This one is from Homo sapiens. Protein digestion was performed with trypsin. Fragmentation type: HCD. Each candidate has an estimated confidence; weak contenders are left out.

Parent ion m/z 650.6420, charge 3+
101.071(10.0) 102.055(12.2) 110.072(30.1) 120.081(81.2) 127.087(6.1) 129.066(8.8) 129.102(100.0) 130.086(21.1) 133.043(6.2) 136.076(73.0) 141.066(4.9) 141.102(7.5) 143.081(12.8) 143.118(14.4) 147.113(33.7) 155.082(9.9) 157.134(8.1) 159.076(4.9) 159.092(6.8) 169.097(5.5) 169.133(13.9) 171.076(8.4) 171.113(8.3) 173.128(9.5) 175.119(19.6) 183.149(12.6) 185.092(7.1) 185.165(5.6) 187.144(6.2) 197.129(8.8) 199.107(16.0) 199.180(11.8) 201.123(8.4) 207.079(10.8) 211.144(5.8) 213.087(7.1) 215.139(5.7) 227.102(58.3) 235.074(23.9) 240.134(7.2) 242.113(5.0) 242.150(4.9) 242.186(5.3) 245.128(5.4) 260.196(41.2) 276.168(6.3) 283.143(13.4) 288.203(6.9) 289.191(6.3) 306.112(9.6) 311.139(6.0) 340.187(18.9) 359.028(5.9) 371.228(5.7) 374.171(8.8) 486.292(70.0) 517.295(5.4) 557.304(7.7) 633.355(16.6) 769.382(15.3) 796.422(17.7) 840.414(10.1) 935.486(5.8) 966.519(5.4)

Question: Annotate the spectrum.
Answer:
* 129.102 = y1-H2O
* 120.081 = imm. F
* 136.076 = imm. Y
* 486.292 = y4
* 227.102 = int PE
* 260.196 = y2
* 147.113 = y1
* 235.074 = b2
* 130.086 = y1-NH3
* 340.187 = int PEI
* 796.422 = y6
* 633.355 = y5
* 199.107 = int PE-CO
* 143.118 = int GI-CO
* 283.143 = int YF-CO
* 102.055 = imm. E
* 207.079 = a2
* 306.112 = b3
* 374.171 = int FPE
* 171.076 = b2-CH4SO
* 171.113 = int GI
* 276.168 = int FK
* 133.043 = imm. C(cam)
* 311.139 = int YF
* 371.228 = y3-H2O
* 966.519 = y8
* 245.128 = int FP
* 242.186 = y2-H2O
* 242.113 = b3-CH4SO
* 159.076 = int SA
* 141.066 = int SA-H2O

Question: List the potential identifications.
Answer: M(ox)SAFKENC(cam)GIYFPEIK
Estimated confidence: 0.99
Runners-up: none close